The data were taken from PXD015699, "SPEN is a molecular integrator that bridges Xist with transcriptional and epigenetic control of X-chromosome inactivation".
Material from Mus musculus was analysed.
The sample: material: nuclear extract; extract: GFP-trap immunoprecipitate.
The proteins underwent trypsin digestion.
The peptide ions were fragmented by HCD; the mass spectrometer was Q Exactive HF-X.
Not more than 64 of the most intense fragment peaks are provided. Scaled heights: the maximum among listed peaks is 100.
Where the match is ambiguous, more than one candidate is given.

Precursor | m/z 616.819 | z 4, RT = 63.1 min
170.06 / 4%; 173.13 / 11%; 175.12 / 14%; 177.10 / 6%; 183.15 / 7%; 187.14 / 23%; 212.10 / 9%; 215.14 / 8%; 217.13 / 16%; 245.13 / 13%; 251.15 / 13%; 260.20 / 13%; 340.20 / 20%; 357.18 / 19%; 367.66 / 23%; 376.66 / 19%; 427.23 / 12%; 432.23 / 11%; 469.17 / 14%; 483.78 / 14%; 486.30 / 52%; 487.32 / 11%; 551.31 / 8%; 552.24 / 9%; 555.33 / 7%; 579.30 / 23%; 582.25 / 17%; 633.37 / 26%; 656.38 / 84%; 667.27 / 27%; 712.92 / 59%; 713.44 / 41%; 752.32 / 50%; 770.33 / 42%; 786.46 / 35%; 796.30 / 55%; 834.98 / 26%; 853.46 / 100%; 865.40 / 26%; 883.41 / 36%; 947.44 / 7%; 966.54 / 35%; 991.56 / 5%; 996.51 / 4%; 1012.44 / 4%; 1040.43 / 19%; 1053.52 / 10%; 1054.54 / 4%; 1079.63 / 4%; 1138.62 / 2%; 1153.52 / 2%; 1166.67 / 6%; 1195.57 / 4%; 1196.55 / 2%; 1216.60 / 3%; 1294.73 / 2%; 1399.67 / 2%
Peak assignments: 175.12 -> y1; 555.33 -> y9++; 656.38 -> y11++; 712.92 -> y12++; 786.46 -> y13++; 834.98 -> y14++; 251.15 -> b2; 212.10 -> b4++; 552.24 -> b5; 667.27 -> b6; 1040.43 -> b9; 1153.52 -> b10; 1294.73 -> y11-NH3; 1012.44 -> a9
Proposed peptide: HLDGEDEPFITTNRIPNNLLR
Conf.: 99%
Monoisotopic mass: 2463.2506 Da | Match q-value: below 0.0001 | Observed mass: 2463.247 Da | Stretches of unproven order: H1-L2, D3-G4, N13-L20